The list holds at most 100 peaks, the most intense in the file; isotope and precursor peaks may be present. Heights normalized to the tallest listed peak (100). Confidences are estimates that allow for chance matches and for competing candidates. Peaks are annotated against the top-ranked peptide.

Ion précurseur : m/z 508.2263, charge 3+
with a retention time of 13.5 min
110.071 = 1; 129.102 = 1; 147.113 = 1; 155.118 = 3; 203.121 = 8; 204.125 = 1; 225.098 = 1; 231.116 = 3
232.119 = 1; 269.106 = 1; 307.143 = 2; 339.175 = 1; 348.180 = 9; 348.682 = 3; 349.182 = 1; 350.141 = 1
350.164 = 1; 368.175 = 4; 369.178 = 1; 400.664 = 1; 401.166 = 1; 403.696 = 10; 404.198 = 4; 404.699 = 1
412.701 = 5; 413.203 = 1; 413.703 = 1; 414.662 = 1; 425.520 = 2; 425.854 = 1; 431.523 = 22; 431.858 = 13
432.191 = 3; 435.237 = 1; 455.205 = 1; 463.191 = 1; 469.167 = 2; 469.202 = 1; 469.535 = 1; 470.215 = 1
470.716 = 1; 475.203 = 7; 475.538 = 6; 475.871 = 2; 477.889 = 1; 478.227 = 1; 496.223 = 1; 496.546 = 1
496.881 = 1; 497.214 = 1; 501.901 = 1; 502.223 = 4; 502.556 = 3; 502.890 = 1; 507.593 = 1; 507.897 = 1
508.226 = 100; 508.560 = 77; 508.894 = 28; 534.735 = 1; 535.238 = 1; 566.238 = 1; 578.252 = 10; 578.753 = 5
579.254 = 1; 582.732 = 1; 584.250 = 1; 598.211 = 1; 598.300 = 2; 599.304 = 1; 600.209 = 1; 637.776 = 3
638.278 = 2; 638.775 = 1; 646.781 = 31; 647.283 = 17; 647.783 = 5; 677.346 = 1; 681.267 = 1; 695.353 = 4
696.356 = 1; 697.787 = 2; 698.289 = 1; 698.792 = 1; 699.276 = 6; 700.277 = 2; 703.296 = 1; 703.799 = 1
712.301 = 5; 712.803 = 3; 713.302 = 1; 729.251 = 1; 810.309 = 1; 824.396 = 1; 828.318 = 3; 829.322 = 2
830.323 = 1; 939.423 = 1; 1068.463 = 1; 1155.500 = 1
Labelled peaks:
ion	m/z
y1 +K	147.113
y2 +C(cam)	307.143
y3 +K	435.237
y4 +Y	598.300
y5 +P	695.353
y5²⁺	348.180
y6 +E	824.396
y6²⁺	412.701
y7 +D	939.423
y7²⁺	470.215
y8 +E	1068.463
y8²⁺	534.735
y9 +S	1155.500
y9²⁺	578.252
y10²⁺ +H	646.781
y10³⁺	431.523
y11²⁺ +M	712.301
y11³⁺	475.203
b2 +VM	231.116
b3 +H	368.175
b4 +S	455.205
b5 +E	584.250
b6 +D	699.276
b6²⁺	350.141
b7 +E	828.318
b7²⁺	414.662
b8²⁺ +P	463.191
y1-H2O	129.102
y6-H2O²⁺	403.696
y10-H2O²⁺	637.776
y11-H2O²⁺	703.296
b3-H2O	350.164
b5-H2O	566.238
b6-H2O	681.267
b7-H2O	810.309
a2	203.121
prec-H2O³⁺	502.223
prec³⁺	508.226
int. HS	225.098
int. MH	269.106
int. HSED	469.167
immonium H	110.071
a2 iso1	204.125
b2 iso1	232.119
y5²⁺ iso1	348.682
y5²⁺ iso2	349.182
b3 iso1	369.178
y6-H2O²⁺ iso1	404.198
y6-H2O²⁺ iso2	404.699
y6²⁺ iso1	413.203
y6²⁺ iso2	413.703
y10³⁺ iso1	431.858
y10³⁺ iso2	432.191
y7²⁺ iso1	470.716
y11³⁺ iso1	475.538
y11³⁺ iso2	475.871
prec-H2O³⁺ iso1	502.556
prec-H2O³⁺ iso2	502.890
prec³⁺ iso1	508.560
prec³⁺ iso2	508.894
y8²⁺ iso1	535.238
y9²⁺ iso1	578.753
y9²⁺ iso2	579.254
y4 iso1	599.304
y10-H2O²⁺ iso1	638.278
y10-H2O²⁺ iso2	638.775
y10²⁺ iso1	647.283
y10²⁺ iso2	647.783
y5 iso1	696.356
b6 iso1	700.277
y11-H2O²⁺ iso1	703.799
y11²⁺ iso1	712.803
y11²⁺ iso2	713.302
b7 iso1	829.322
b7 iso2	830.323
Peptide matches:
1. VMHSEDEPYKC(cam)K, 0.99
Molecular formula: C64H99N17O22S2 | Share of listed intensity explained: 96% | Backbone bonds with an ion: 11 of 11 | Neutral mass: 1521.657 Da | Order taken from the database: none

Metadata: Sample details: run type: standard. Fragmentation by HCD. The peptides are synthetic standards.